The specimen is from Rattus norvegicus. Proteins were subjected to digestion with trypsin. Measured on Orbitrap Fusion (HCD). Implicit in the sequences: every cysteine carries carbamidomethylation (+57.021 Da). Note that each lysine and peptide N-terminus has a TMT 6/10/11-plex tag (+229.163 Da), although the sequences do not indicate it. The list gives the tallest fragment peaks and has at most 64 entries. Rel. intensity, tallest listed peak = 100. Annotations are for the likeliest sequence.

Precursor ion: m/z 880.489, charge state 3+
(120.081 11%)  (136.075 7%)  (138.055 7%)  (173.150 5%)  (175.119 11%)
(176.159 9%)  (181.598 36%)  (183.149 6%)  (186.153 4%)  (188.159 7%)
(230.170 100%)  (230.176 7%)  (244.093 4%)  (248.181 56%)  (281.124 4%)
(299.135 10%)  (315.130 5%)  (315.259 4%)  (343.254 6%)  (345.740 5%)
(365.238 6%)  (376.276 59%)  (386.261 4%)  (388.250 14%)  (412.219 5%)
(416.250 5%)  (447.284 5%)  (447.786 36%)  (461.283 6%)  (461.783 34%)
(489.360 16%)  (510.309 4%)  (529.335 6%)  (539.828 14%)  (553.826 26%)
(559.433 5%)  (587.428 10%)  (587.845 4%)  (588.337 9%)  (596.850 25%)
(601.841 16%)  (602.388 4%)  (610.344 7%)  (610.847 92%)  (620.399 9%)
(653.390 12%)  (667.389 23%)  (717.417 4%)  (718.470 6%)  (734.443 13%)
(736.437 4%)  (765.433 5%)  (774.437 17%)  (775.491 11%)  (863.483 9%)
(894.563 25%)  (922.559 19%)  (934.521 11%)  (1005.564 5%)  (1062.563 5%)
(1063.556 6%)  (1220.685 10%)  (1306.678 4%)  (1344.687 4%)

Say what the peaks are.
whole tag = 230.170, b7(2+) = 610.847, y1 = 376.276, b4(2+) = 461.783, b6(2+) = 553.826, a4 = 894.563, b8(2+) = 667.389, b4 = 922.559, b10(2+) = 774.437, b7-H2O(2+) = 601.841, y2 = 489.360, b3(2+) = 388.250, y4 = 734.443, imm F = 120.081, y6 = 934.521, b3 = 775.491, b7 = 1220.685, int. PSN = 299.135, b1 = 587.428, y3 = 620.399, y5 = 863.483, b2 = 718.470, a1 = 559.433, b10-H2O(2+) = 765.433, int. AEN = 315.130, int. PSNI = 412.219, y7 = 1005.564, b5(2+) = 510.309, int. PSN-H2O = 281.124, y3-H2O = 602.388, y4-NH3 = 717.417, y10 = 1306.678, int. EN = 244.093

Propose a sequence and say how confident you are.
KMGFPSNIVDSAAENMIK
Certainty: 99%
Other candidates: none close